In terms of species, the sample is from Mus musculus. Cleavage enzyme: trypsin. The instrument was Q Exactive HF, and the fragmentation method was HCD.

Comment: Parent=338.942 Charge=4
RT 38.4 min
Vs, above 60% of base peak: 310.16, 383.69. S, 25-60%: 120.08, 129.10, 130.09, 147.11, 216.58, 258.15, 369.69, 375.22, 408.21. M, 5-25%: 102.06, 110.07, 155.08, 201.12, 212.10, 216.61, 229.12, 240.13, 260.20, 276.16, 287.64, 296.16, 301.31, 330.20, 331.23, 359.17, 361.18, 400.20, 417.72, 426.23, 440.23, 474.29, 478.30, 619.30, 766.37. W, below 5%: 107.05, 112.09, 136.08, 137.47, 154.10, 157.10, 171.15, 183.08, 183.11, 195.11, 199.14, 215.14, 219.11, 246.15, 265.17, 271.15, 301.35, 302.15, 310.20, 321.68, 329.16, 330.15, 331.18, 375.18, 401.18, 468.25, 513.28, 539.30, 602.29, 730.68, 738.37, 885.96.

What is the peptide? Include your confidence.
NRHPNFLVVEK (confidence 0.99)

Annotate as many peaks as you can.
102.06 is immonium E | 110.07 is immonium H | 112.09 is immonium R-NH3 | 120.08 is immonium F | 129.10 is y1-H2O | 130.09 is y1-NH3 | 147.11 is y1 | 171.15 is internal VV-CO | 199.14 is internal VV | 201.12 is internal VE-CO | 212.10 is internal PN | 229.12 is internal VE | 258.15 is y2-H2O | 271.15 is b2 | 276.16 is y2 | 310.16 is b5++ | 359.17 is internal PNF | 375.18 is b6-NH3++ | 375.22 is y3 | 383.69 is b6++ | 408.21 is b3 | 440.23 is b7++ | 474.29 is y4 | 539.30 is b9++ | 619.30 is b5 | 766.37 is b6

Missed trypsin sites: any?
Cleavage did not occur after R2; the total is 1.